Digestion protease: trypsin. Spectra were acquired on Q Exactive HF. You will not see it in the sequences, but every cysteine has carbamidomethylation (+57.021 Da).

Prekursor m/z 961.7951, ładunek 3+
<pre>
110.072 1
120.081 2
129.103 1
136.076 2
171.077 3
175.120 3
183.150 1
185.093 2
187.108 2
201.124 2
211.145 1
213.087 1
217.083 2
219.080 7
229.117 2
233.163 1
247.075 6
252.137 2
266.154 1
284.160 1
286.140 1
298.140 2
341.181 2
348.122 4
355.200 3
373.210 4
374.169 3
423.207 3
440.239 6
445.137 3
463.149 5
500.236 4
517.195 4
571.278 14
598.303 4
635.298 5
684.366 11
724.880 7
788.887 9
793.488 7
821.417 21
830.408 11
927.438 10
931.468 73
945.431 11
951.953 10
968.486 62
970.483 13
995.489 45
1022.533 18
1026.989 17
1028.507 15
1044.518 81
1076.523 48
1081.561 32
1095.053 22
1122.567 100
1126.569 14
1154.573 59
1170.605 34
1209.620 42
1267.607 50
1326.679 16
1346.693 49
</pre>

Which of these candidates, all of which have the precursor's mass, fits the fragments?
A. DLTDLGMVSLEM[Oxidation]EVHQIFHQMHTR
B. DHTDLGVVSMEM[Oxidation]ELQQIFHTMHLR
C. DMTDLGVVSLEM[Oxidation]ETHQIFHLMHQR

Candidate C: DMTDLGVVSLEM[Oxidation]ETHQIFHLMHQR. Totals of matched b and y ions: 2 for A, 1 for B and 17 for C.

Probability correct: 99%
Fragment assignments:
175.120 → y(1)
440.239 → y(3)
571.278 → y(4)
286.140 → y(4)^2+
684.366 → y(5)
821.417 → y(6)
968.486 → y(7)
1081.561 → y(8)
1209.620 → y(9)
1346.693 → y(10)
788.887 → y(12)^2+
1026.989 → y(16)^2+
1076.523 → y(17)^2+
1154.573 → y(19)^2+
247.075 → b(2)
348.122 → b(3)
463.149 → b(4)
423.207 → y(3)-NH3
1044.518 → y(17)-CH4SO^2+
1122.567 → y(19)-CH4SO^2+
445.137 → b(4)-H2O
219.080 → a(2)
187.108 → internal VS
201.124 → internal SL
217.083 → internal TD
229.117 → internal DL
110.072 → H immonium
120.081 → F immonium